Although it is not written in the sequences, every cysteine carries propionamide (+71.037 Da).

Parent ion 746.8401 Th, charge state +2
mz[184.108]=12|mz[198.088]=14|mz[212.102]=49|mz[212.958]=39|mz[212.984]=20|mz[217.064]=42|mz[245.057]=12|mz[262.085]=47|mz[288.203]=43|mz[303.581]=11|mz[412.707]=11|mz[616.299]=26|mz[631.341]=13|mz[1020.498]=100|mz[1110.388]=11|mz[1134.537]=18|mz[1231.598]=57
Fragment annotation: 288.203 (y2 +LR) | 631.341 (y5 +EVD) | 1020.498 (y8 +PYE) | 1134.537 (y9 +N) | 1231.598 (y10 +P) | 616.299 (y10^2+) | 262.085 (b2 +M(ox)N) | 198.088 (b2-64) | 245.057 (b2-17) | 184.108 (int. NP-28) | 212.102 (int. NP)
Leading candidate: M(ox)NPNPYEEVDLR
Reliability: 0.90
Modifications: oxidation on M1 | Calculated mass: 1491.6664 Da | Precursor error: -0.5 ppm | Intensity explained: 75% | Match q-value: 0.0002 | Protein match: Small integral membrane protein 24 (SMIM24, E1BI71) | Position in protein: 69-80 | Taxon: Bos taurus | Precursor neutral mass: 1491.666 Da | Stretches of unproven order: M1-N2, P5-E7, E8-D10, L11-R12

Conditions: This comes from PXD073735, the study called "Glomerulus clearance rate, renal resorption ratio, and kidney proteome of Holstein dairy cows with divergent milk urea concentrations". Source species: Bos taurus. Experimental condition: strain: German Holstein; material: kidney cortex and medulla; medium: total mixed ration, 15% crude protein. The peptides result from digestion with trypsin. For these measurements the instrument was Q Exactive HF.